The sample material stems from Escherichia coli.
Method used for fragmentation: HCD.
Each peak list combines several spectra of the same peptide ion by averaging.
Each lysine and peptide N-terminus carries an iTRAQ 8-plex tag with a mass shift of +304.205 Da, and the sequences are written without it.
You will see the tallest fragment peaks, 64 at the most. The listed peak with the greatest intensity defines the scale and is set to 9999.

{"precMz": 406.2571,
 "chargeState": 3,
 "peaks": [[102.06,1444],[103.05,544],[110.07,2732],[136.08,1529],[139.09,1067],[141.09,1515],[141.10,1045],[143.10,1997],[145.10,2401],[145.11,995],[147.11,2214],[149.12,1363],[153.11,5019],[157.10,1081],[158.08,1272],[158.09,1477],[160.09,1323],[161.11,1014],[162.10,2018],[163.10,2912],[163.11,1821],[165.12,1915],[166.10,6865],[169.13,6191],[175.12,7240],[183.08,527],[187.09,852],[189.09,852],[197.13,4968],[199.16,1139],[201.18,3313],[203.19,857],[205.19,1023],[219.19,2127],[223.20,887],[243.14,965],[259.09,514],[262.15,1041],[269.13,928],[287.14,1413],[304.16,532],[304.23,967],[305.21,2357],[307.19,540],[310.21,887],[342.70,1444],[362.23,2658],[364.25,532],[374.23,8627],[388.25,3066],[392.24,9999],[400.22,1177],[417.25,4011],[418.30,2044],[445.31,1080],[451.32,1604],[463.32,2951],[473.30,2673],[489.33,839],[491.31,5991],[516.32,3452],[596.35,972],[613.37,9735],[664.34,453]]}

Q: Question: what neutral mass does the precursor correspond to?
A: Multiplying (m/z − 1.00728) by 3 gives a neutral mass of 1215.749 Da.

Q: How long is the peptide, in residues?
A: Residue count: 8.

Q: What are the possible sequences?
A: SVLPVIER
Reliability: very strong, 99%

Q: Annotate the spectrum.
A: b1 at 392.24 | y5 at 613.37 | y1 at 175.12 | b2 at 491.31 | y3 at 417.25 | y4 at 516.32 | a2 at 463.32 | b2-H2O at 473.30 | whole tag at 305.21 | y1-NH3 at 158.09 | immonium E at 102.06 | y2-NH3 at 287.14 | y3-NH3 at 400.22 | y5-NH3 at 596.35 | VLP internal at 310.21 | y5(2+) at 307.19 | y2 at 304.16

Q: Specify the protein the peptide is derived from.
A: UDP-glucose 4-epimerase (galE, P09147), residues 39 to 46.

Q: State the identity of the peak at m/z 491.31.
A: m/z 491.31 corresponds to b2, i.e. the first 2 residues (SV), charge 1+.

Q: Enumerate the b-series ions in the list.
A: b1 and b2.

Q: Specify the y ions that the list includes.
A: y1, y2, y3, y4 and y5.